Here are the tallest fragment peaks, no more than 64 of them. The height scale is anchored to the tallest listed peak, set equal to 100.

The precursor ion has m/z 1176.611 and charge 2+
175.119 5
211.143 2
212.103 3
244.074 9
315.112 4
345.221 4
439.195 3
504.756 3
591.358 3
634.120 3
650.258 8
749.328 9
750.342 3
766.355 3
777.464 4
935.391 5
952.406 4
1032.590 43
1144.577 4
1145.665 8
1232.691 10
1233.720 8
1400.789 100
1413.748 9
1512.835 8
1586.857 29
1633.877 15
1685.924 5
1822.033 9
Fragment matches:
mz,ion
175.119,y1
345.221,y3
591.358,y5
777.464,y7
1032.590,y10
1145.665,y11
1232.691,y12
1400.789,y14
1586.857,y15
1685.924,y16
766.355,b8
952.406,b9
650.258,b7-NH3
749.328,b8-NH3
935.391,b9-NH3
211.143,LP internal
439.195,GFSF internal
ID: GGFSFGNVE(cam)PASLPSASVFVLGR
Estimated confidence: 0.40
Next best: nothing close

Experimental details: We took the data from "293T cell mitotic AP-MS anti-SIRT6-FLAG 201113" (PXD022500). The origin of the sample is Homo sapiens. The sample: strain: HEK293T; material: cells; treatment: paclitaxel (mitotic arrest); time: mitosis; medium: DMEM with 10% fetal bovine serum; extract: anti-FLAG immunoprecipitation, in-gel digest. The proteins had been digested by trypsin. Instrument = Q Exactive HF; fragmentation = HCD.